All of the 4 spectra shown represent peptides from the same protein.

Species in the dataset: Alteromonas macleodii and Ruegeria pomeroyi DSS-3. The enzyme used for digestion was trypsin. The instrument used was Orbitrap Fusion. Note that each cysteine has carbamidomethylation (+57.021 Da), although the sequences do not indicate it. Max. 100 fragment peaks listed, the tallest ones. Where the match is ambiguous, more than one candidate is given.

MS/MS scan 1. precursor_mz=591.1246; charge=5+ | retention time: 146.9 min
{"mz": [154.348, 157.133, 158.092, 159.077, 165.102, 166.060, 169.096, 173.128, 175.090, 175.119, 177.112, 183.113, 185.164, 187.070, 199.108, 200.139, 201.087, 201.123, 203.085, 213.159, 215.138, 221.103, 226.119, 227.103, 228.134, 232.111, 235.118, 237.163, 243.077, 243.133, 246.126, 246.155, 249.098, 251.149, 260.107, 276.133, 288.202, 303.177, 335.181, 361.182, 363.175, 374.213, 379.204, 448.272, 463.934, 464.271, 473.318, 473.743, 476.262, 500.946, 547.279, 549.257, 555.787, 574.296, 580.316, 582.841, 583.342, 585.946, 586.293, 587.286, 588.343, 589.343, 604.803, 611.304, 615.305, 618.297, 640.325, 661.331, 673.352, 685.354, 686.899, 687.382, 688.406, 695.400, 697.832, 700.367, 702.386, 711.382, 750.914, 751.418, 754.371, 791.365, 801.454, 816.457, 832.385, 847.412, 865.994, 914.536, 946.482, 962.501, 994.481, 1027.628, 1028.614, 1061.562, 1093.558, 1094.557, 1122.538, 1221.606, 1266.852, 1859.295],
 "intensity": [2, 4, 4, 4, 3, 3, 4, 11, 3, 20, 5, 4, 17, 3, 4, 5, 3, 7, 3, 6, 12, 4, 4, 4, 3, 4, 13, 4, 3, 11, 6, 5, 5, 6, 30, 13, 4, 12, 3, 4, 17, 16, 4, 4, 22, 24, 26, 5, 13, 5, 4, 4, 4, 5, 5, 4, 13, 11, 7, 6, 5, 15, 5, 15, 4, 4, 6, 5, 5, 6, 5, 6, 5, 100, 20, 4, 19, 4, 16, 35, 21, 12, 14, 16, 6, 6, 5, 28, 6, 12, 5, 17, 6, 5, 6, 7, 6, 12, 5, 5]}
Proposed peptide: VCLPHPEIFQVLEPGAHLLVNDGKIR (firm)
Identified fragments: y1-17 at 158.092, y1 at 175.119, int. VL-28 at 185.164, int. PE-28 at 199.108, y3-17^2 at 200.139, int. VL at 213.159, int. EI-28 at 215.138, int. PGA at 226.119, int. PE at 227.103, int. QV at 228.134, a2 at 232.111, int. PH at 235.118, y4^2 at 237.163, int. EI at 243.133, int. HL at 251.149, b2 at 260.107, int. FQ at 276.133, y2 at 288.202, int. PGAH at 363.175, y13^3 at 463.934, y13^3 13C at 464.271, y4 at 473.318, b8^2 at 473.743, int. PGAHL at 476.262, b9^2 at 547.279, int. PHPEI at 574.296, y10^2 at 582.841, y5 at 588.343, int. PGAHLL at 589.343, b10^2 at 611.304, y6-17 at 685.354, y13^2 at 695.400, y6 at 702.386, y14-18^2 at 750.914, y14-17^2 at 751.418, y7 at 801.454, y15^2 at 816.457, y16^2 at 865.994, y8 at 914.536, b8 at 946.482, y9 at 1027.628, b9 at 1093.558, b9 13C at 1094.557, b10 at 1221.606

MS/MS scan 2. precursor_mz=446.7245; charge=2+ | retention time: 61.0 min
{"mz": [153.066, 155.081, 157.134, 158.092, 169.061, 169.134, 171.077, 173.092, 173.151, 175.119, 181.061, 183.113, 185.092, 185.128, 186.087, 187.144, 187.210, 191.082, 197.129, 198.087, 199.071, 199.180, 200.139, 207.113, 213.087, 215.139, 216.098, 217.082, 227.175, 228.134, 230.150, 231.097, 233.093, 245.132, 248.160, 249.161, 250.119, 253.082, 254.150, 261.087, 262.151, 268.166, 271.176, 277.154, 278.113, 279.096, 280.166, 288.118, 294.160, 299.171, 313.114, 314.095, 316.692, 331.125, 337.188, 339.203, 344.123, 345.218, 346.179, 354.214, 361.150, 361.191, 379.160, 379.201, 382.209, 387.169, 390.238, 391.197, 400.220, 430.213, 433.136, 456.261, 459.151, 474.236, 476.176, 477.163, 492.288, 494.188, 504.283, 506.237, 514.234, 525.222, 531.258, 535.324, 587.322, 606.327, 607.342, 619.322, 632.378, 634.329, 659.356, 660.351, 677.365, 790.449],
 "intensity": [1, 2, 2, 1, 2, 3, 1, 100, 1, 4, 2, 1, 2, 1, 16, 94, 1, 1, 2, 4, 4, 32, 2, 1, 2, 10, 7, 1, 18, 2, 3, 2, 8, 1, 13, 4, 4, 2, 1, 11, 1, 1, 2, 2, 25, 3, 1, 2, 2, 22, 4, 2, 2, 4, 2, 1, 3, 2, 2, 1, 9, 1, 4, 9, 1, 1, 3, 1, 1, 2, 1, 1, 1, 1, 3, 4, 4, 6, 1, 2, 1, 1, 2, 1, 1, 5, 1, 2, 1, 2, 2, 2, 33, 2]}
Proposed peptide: LIYNTDPG (firm)
Identified fragments: y2-18 at 155.081, y2 at 173.092, a2 at 199.180, b2 at 227.175, y3 at 288.118, int. NTD-18 at 313.114, int. NTD at 331.125, int. YNT-18 at 361.150, int. YNT at 379.160, b3 at 390.238, int. IYN at 391.197, int. YNTD at 494.188, b4 at 504.283, b5-18 at 587.322

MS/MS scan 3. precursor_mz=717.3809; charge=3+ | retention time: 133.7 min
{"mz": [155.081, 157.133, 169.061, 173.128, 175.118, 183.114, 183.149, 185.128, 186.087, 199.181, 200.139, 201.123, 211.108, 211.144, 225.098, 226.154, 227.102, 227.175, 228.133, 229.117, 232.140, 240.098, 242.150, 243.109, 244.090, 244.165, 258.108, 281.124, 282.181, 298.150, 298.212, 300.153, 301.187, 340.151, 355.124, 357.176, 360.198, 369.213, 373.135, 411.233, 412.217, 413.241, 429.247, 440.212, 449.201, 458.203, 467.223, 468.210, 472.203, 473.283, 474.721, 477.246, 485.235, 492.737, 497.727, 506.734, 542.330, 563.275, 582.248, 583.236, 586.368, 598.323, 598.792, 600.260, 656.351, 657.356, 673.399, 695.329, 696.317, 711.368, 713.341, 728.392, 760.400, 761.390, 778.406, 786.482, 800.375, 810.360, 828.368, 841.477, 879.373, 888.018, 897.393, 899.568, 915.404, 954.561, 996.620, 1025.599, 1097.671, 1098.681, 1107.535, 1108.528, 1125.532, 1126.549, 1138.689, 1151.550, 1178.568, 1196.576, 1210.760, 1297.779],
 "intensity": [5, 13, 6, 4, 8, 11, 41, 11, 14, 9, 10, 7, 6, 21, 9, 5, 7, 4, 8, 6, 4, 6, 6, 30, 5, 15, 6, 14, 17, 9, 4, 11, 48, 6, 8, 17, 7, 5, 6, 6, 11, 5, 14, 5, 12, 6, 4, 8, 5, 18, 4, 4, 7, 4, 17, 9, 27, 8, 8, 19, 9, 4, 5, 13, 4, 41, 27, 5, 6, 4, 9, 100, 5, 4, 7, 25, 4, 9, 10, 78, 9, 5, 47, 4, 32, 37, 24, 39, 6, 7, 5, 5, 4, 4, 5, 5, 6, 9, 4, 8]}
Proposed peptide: QVEQDLDSPIAILADLQGPK (firm)
Identified fragments: int. GP at 155.081, int. IA-28 at 157.133, int. PI-28 at 183.149, int. IA at 185.128, int. IL-28 at 199.181, a2 at 200.139, int. VE-28 at 201.123, b2-17 at 211.108, int. PI at 211.144, y2-18 at 226.154, int. IL at 227.175, b2 at 228.133, int. VE at 229.117, int. EQ-18 at 240.098, int. LQ at 242.150, y2 at 244.165, int. EQ at 258.108, int. PIA at 282.181, int. IAI at 298.212, int. LAD at 300.153, y3 at 301.187, b3-17 at 340.151, int. EQD-18 at 355.124, b3 at 357.176, int. SPIA at 369.213, int. EQD at 373.135, y4-18 at 411.233, y4-17 at 412.217, int. ILAD at 413.241, y4 at 429.247, b4-18 at 467.223, b4-17 at 468.210, int. VEQD at 472.203, b4 at 485.235, y5 at 542.330, b5-18 at 582.248, b5-17 at 583.236, b5 at 600.260, y6 at 657.356, b6-18 at 695.329, b6-17 at 696.317, b6 at 713.341, y7 at 728.392, a7 at 800.375, b7-18 at 810.360, b7 at 828.368, y8 at 841.477, b8-18 at 897.393, b8 at 915.404, y9 at 954.561, y10 at 1025.599, b10-18 at 1107.535, b10-18 13C at 1108.528, b10 at 1125.532, y11 at 1138.689, b11-18 at 1178.568, b11 at 1196.576
Likely interfering peptide: ANGMPELHSLTPILSILQGR [z=3] - y1 at 175.118, b2 at 186.087, y2 at 232.140, b3 at 243.109, y3 at 360.198, y4 at 473.283, y5 at 586.368, y6 at 673.399, y7 at 786.482, y8 at 899.568, y9 at 996.620, y10 at 1097.671, b11 at 1151.550, y12 at 1297.779

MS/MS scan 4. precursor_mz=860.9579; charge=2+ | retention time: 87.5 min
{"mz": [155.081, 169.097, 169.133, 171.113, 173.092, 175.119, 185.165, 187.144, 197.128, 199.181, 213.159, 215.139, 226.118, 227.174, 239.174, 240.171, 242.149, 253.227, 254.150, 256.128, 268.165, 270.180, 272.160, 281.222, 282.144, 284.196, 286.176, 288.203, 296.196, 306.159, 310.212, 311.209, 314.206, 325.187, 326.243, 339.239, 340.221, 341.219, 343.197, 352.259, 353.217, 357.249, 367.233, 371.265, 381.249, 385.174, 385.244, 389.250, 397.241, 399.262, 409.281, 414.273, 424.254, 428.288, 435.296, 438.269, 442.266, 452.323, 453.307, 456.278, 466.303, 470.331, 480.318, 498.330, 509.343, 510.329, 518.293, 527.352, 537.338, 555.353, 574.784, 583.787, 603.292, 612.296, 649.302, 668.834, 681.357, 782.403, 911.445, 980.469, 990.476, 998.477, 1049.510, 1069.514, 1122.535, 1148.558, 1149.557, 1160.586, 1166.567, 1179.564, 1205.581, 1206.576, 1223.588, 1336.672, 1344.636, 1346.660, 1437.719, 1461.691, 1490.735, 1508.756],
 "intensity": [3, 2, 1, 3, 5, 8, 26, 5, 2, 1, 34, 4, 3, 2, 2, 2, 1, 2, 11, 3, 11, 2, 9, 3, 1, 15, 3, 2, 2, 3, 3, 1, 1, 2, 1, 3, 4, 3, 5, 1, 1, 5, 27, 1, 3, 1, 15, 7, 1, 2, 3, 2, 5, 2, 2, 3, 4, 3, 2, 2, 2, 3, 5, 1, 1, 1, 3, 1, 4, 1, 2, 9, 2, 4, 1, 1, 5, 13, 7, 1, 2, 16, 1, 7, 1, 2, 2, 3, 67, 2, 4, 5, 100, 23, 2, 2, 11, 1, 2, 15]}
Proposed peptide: IVATLGPASETYETIR (firm)
Identified fragments: int. GP at 155.081, int. PA at 169.097, int. VA at 171.113, int. AT at 173.092, y1 at 175.119, a2 at 185.165, int. TL-28 at 187.144, int. TL-18 at 197.128, b2 at 213.159, int. TL at 215.139, int. GPA at 226.118, int. VAT-18 at 254.150, int. PAS at 256.128, int. LGP at 268.165, int. VAT at 272.160, b3 at 284.196, int. ATL at 286.176, y2 at 288.203, int. ATLG at 343.197, a4 at 357.249, b4-18 at 367.233, int. PASE at 385.174, b4 at 385.244, y3 at 389.250, a5 at 470.331, b5-18 at 480.318, b5 at 498.330, y4 at 518.293, a6 at 527.352, b6-18 at 537.338, b6 at 555.353, y10-18^2 at 574.784, y10^2 at 583.787, y11-18^2 at 603.292, y11^2 at 612.296, y12^2 at 668.834, y5 at 681.357, y6 at 782.403, y7 at 911.445, y8-18 at 980.469, y8 at 998.477, y9 at 1069.514, y10-18 at 1148.558, y10-18 13C at 1149.557, y10 at 1166.567, y11-18 at 1205.581, y11-18 13C at 1206.576, y11 at 1223.588, y12 at 1336.672, y13 at 1437.719, y14-18 at 1490.735, y14 at 1508.756

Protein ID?
Pyruvate kinase (pyk, Q5LMG3, Ruegeria pomeroyi).

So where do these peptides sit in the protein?
IVATLGPASETYETIR (9-24), QVEQDLDSPIAILADLQGPK (55-74), VCLPHPEIFQVLEPGAHLLVNDGKIR (107-132), LIYNTDPG (474-481).

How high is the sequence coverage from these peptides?
70/481 residues (15%).